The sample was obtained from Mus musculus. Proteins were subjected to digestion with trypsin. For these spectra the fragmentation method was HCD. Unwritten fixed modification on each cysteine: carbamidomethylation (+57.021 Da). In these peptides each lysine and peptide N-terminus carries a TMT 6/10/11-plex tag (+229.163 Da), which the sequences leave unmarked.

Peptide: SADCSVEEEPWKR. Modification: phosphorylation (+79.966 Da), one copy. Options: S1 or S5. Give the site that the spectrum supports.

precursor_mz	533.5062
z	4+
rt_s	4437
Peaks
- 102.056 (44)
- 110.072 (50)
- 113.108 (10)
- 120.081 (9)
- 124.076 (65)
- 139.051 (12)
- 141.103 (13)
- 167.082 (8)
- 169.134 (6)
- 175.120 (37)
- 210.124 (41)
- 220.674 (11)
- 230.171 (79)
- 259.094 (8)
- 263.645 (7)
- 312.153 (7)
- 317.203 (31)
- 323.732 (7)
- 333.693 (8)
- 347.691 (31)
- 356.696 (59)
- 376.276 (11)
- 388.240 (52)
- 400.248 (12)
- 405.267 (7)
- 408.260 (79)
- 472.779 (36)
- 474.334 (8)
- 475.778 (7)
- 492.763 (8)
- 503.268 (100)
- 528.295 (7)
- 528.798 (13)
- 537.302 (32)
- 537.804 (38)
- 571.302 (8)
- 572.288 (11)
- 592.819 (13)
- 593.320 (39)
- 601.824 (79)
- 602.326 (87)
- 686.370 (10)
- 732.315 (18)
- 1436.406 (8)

b1 at 317.203, b2 at 388.240 and b3 at 503.268 will fit S5 but will not fit S1. It is on S5, making the peptide SADCS[Phospho]VEEEPWKR.

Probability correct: 99%
Ions assigned:
102.056	imm E
175.120	y1
230.171	cleaved tag
259.094	int EE
317.203	b1
388.240	b2
408.260	y4²⁺
472.779	y5²⁺
503.268	b3
528.295	y6-H2O²⁺
537.302	y6²⁺
537.804	y6²⁺ M+1
592.819	y7-H2O²⁺
601.824	y7²⁺
602.326	y7²⁺ M+1
732.315	b5-H3PO4